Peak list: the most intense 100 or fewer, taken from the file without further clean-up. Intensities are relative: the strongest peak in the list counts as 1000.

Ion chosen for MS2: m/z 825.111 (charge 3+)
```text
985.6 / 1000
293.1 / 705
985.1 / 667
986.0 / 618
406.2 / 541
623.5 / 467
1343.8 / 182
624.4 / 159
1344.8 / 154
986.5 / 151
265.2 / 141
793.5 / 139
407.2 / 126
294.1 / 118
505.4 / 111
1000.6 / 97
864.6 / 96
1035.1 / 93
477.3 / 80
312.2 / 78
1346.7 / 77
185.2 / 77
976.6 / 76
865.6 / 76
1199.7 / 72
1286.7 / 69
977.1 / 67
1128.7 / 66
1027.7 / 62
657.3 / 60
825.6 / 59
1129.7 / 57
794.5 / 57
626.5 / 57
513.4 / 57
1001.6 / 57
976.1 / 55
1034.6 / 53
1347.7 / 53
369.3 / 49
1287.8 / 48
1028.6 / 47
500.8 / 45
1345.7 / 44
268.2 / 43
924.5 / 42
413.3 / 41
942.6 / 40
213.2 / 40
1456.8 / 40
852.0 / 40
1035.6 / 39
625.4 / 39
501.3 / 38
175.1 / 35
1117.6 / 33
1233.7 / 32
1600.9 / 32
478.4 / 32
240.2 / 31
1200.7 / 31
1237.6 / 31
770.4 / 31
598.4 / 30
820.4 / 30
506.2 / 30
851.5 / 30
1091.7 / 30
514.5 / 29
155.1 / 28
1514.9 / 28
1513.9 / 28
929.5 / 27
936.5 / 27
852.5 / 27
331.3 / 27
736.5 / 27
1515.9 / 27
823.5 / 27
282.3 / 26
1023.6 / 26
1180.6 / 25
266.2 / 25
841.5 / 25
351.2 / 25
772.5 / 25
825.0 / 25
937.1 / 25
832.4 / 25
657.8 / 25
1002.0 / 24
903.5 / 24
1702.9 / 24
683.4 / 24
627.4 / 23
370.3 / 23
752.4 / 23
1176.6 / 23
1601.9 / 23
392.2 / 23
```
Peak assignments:
175.1 → y1+
312.2 → y2+
413.3 → y3+
623.5 → y5+
736.5 → y6+
793.5 → y7+
864.6 → y8+
1027.7 → y9+
1128.7 → y10+
1199.7 → y11+
1286.7 → y12+
1343.8 → y13+
1456.8 → y14+
1513.9 → y15+
1600.9 → y16+
851.5 → y17++
936.5 → y19++
985.1 → y20++
1034.6 → y21++
293.1 → b2+
406.2 → b3+
505.4 → b4+
772.5 → b7+
942.6 → b9-H2O+
1000.6 → b10-NH3+
265.2 → a2+
407.2 → b3+ 13C
506.2 → b4+ 13C
624.4 → y5+ 13C
794.5 → y7+ 13C
1001.6 → b10-NH3+ 13C
1028.6 → y9+ 13C
1129.7 → y10+ 13C
1200.7 → y11+ 13C
1287.8 → y12+ 13C
1344.8 → y13+ 13C
1514.9 → y15+ 13C
1601.9 → y16+ 13C
Peptide call: YEIVPGITSGIGSATYAGIPLTHR
ID confidence: 0.99
PTMs: none
Bond coverage: 20 of 23
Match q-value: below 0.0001
Protein match: uroporphyrinogen-III C-methyltransferase (Nmar_0492, A9A1A2)
Location: 111-134
Organism: Nitrosopumilus maritimus
Observed mass: 2472.311 Da
Order not fixed by the main ion series: Y1-E2, G6-I7, P20-L21

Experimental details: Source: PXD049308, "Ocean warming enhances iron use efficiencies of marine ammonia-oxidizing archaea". The sample originates from Nitrosopumilus maritimus SCM1. Experimental condition: strain: SCM1; material: whole cells; medium: trace metal clean medium with 1 mM ammonia. The protease used was trypsin. Instrument: Orbitrap Fusion. Fragment masses are of low resolution, good to about 0.5 m/z.